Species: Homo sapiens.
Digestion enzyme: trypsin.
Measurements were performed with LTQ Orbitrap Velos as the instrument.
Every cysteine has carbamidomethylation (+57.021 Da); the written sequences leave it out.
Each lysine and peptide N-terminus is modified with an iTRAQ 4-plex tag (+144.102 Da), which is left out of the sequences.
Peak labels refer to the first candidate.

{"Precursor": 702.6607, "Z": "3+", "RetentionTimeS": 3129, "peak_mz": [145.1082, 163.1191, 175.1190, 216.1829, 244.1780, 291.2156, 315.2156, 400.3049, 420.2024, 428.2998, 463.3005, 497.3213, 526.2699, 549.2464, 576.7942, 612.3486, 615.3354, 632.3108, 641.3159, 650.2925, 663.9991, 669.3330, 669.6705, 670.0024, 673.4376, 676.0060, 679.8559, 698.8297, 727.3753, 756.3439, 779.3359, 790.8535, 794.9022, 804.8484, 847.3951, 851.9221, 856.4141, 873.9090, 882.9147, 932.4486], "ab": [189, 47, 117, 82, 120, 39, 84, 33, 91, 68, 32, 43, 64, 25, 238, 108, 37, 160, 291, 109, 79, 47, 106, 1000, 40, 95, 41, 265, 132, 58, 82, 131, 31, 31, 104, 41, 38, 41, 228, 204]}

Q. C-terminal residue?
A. R, that is, arginine.

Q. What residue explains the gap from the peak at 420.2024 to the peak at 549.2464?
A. With a residue mass of 129.0426, glutamate (E) matches the gap of 129.0440.

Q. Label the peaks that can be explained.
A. 175.1190: y1; 420.2024: y3; 549.2464: y4; 650.2925: y5; 779.3359: y6; 526.2699: y7^2+; 576.7942: y8^2+; 641.3159: y9^2+; 698.8297: y10^2+; 756.3439: y11^2+; 244.1780: b1; 315.2156: b2; 428.2998: b3; 632.3108: y9-H2O^2+; 790.8535: y12-H3PO4^2+; 847.3951: y13-H3PO4^2+; 882.9147: y14-H3PO4^2+; 497.3213: b4-H3PO4; 612.3486: b5-H3PO4; 727.3753: b6-H3PO4; 856.4141: b7-H3PO4; 615.3354: b9-H3PO4^2+; 679.8559: b10-H3PO4^2+; 794.9022: b12-H3PO4^2+; 851.9221: b13-H3PO4^2+; 216.1829: a1; 400.3049: a3; 670.0024: parent-H3PO4^3+; 145.1082: cleaved tag

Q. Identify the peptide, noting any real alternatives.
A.
1. VALS[Phospho]DDETKETENMR: high

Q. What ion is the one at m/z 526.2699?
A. The annotation at m/z 526.2699 is y7^2+, which stands for the last 7 residues (KETENMR), charge 2+.

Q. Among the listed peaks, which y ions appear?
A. y1, y3, y4, y5, y6, y7, y8, y9, y10 and y11.